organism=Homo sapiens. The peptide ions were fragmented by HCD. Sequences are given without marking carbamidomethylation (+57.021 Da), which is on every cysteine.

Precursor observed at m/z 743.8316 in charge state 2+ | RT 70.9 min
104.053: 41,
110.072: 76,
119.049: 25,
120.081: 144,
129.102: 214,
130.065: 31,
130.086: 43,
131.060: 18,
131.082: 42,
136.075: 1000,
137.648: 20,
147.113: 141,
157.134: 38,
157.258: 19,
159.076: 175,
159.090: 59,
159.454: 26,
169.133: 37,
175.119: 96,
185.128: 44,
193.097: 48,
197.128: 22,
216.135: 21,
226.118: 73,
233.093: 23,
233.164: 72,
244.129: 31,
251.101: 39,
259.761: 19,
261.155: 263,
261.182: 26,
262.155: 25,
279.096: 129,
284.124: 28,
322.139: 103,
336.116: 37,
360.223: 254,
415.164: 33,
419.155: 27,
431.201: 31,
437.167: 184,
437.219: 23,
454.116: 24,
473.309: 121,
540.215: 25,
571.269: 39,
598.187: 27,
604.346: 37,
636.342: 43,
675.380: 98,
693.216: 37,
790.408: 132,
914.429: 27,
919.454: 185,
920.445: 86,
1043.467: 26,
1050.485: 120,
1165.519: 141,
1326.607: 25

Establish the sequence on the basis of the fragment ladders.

The 2+ precursor ion, m/z 743.8316, has neutral mass 1485.649 Da.

y series, C-terminal end first, starting from the mass of water plus a proton (19.018):
y1 147.113: +128.095 = K
y2 261.155: +114.042 = N
y3 360.223: +99.068 = V
y4 473.309: +113.086 = L/I
y5 604.346: +131.037 = M
y6 675.380: +71.034 = A
y7 790.408: +115.028 = D
y8 919.454: +129.046 = E
y9 1050.485: +131.031 = M
y10 1165.519: +115.034 = D
Delta (MH+ - last y): 321.14 = a stretch that the mass alone does not identify

From the N-terminus, the b series, with one proton (1.007) as its origin:
b2 159.076: +158.069 = perhaps A + S, or G + T (order unknown)
b3 322.139: +163.063 = Y
b4 437.167: +115.028 = D

Result: <158.069>YDMEDAMLVNK, incomplete where a mass is shown. Any L could be I.

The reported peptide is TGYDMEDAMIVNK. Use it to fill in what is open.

TG accounts for the 158.069 gap (calc. 158.069).
Calculated mass 1485.648 Da; observed 1485.649 Da.

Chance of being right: 99%
Peak assignments: 147.113 y1, 261.155 y2, 360.223 y3, 473.309 y4, 604.346 y5, 675.380 y6, 790.408 y7, 919.454 y8, 1050.485 y9, 1165.519 y10, 159.076 b2, 322.139 b3, 437.167 b4, 129.102 y1-H2O, 130.086 y1-NH3, 244.129 y2-NH3, 419.155 b4-H2O, 131.082 a2, 251.101 int. YD-CO, 279.096 int. YD, 336.116 int. GYD, 104.053 imm. M, 136.075 imm. Y